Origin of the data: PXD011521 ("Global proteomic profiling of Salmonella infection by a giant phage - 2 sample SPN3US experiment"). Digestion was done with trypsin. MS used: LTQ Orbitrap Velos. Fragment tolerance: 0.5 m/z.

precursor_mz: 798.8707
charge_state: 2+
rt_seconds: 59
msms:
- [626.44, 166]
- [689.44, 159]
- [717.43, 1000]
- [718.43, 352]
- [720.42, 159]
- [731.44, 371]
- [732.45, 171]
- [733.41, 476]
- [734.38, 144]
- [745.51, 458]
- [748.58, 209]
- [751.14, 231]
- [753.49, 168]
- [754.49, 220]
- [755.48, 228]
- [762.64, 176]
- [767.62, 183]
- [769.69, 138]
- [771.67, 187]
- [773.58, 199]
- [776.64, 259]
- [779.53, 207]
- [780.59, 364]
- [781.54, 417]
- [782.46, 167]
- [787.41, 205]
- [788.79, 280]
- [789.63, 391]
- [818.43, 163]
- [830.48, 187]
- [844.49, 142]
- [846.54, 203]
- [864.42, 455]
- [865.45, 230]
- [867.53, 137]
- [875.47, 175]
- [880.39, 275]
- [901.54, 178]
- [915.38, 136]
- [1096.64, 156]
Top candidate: no reliable match